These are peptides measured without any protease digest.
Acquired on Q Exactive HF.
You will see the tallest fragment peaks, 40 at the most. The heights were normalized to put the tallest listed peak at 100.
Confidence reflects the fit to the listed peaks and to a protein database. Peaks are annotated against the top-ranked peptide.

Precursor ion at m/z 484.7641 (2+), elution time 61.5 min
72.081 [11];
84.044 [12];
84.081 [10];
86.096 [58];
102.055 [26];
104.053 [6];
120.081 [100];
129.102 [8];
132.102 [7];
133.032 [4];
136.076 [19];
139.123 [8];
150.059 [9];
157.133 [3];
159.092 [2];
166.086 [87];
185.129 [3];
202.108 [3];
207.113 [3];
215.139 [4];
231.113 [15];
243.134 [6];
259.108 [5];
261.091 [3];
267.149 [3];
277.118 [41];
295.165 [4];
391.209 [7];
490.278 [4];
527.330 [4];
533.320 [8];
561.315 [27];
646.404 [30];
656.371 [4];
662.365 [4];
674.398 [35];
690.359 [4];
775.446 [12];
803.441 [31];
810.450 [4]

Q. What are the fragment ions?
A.
166.086: y1
391.209: b3
490.278: b4
561.315: b5
674.398: b6
803.441: b7
277.118: y2-H2O
207.113: a2
533.320: a5
646.404: a6
775.446: a7
157.133: internal AL-CO
185.129: internal AL
215.139: internal LE-CO
243.134: internal LE
72.081: imm V
84.044: imm E-H2O
86.096: imm L/I
102.055: imm E
120.081: imm F

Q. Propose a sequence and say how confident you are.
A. FSRVALEF (0.99)

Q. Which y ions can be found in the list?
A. y1.

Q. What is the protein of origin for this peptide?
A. Transcription termination factor 2 (TTF2, Q9UNY4, Homo sapiens), residues 888 to 895.

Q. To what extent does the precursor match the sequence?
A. Using the theoretical m/z of 484.7636, one obtains an error of +1.0 ppm.

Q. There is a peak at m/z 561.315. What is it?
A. The m/z 561.315 peak is b5, meaning the first 5 residues (FSRVA), charge 1+.